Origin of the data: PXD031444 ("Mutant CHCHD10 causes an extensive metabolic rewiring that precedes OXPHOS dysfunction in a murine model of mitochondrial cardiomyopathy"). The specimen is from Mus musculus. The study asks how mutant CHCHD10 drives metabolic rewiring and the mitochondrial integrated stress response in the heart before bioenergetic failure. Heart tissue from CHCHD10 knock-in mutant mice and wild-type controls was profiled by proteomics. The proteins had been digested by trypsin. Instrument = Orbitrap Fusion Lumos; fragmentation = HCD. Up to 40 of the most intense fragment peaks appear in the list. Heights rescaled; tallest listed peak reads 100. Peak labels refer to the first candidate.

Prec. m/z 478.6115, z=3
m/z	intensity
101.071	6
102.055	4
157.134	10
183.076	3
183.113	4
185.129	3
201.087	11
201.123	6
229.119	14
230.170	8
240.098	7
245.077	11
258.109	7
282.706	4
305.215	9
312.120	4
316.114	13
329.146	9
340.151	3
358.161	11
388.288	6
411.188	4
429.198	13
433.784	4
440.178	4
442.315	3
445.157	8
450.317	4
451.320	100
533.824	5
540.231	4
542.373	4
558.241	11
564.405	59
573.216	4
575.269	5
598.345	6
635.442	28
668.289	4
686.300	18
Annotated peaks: 451.320 -> y_1, 564.405 -> y_2, 635.442 -> y_3, 686.300 -> b_6, 229.119 -> b_2, 429.198 -> b_4, 316.114 -> internal DEA, 558.241 -> b_5, 245.077 -> internal DE, 358.161 -> b_3, 201.087 -> internal EA, 157.134 -> internal LA-CO, 329.146 -> internal AEQ, 305.215 -> intact tag, 445.157 -> internal DEAE, 258.109 -> internal EQ, 240.098 -> internal EQ-H2O, 101.071 -> Q immonium, 201.123 -> a_2, 540.231 -> b_5-H2O, 102.055 -> E immonium, 282.706 -> y_2 2+, 668.289 -> b_6-H2O, 411.188 -> b_4-H2O, 340.151 -> b_3-H2O, 183.076 -> internal EA-H2O, 185.129 -> internal LA
Proposed peptide: LDEAEQLALK[+304.2071]
Assignment confidence: toss-up, 50%
Close rivals: LDEAEQIALK[+304.2071] [toss-up, 50%]
I/L variants: identical fragment masses.
Neutral mass: 1432.813 Da